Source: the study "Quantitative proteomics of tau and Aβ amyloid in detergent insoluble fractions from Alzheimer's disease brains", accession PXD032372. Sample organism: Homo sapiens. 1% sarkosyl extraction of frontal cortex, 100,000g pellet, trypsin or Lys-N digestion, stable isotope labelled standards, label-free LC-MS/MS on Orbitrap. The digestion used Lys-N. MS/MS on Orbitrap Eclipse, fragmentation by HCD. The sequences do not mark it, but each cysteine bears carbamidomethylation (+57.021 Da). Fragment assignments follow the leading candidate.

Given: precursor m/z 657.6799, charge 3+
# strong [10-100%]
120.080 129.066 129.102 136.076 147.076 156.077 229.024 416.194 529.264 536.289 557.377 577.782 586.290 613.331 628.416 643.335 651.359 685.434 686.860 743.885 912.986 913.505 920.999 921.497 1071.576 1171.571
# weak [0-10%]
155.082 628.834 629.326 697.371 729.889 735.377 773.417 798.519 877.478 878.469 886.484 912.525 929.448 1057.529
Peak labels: y2 +AG = 147.08, b2(2+) +KK = 129.10, b7 = 773.42, b8 +I = 886.48, b10 +NA = 1071.58, b10(2+) = 536.29, b12(2+) +PG = 613.33, b13(2+) +F = 686.86, b14(2+) +N = 743.89, b18(2+) = 912.99, y2-H2O = 129.07, b14-NH3(2+) = 735.38, internal-PG = 155.08, internal-PGFN = 416.19, imm(F) = 120.08
Match: KKSQSVDINAPGFNPLAGAG
Est. probability: 90%
Monoisotopic mass: 1970.0221 Da
Error: -2.2 ppm
Intensity explained: 49%
Bonds covered: 8 of 19
Protein's organism: Homo sapiens
Measured neutral mass: 1970.018 Da
Stretches of unproven order: S3-D7, N9-A10, P11-G12, P15-G18, A19-G20
Probably mixed in: KSLERAEAGDNLGALVRGL, charge 3, m/z 657.03; its peaks: y5 = 557.38, y6 = 628.42, y7 = 685.43, y8 = 798.52, b10 = 1057.53, b11 = 1171.57